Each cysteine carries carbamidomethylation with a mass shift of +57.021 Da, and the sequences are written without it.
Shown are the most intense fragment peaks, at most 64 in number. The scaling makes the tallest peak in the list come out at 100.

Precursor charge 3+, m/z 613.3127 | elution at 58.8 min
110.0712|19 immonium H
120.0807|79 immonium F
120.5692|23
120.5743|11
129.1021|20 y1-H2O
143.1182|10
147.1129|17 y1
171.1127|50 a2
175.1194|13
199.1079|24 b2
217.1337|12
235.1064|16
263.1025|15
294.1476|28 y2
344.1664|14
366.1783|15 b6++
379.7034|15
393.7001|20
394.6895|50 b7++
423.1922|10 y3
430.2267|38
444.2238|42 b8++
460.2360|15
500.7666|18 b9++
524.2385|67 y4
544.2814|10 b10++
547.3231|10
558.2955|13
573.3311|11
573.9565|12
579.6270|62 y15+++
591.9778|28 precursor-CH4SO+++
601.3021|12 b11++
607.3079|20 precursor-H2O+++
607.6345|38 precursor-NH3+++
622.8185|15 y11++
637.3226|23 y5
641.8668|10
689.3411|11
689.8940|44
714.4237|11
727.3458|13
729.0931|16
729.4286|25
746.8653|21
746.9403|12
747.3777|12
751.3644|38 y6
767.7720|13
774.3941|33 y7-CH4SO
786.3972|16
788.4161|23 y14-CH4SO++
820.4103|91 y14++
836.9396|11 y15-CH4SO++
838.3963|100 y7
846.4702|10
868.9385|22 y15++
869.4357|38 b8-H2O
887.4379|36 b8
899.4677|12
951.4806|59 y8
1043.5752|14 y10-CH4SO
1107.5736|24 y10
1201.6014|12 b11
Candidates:
1. TPFTFHGVISNITEM[Oxidation]K (0.99)
Formula: C83H128N20O25S
Precursor mass error: +4.5 ppm
Share of listed intensity explained: 71%
Cleavages seen: 13 of 15
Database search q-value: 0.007
Protein match: Zinc finger protein sdc-3 (sdc-3, P34706)
Taxon: Caenorhabditis elegans
Precursor neutral mass: 1836.916 Da
Cleavage: one end was not made by the enzyme

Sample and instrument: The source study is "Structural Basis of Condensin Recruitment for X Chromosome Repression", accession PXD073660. The sample comes from Caenorhabditis elegans. Recorded for this sample: treatment: BS3 cross-linking; dose: 0.5 mM BS3; extract: in-gel trypsin digest of cross-linked bands. Peptides were generated by digestion with trypsin. The spectra were recorded on Orbitrap Ascend.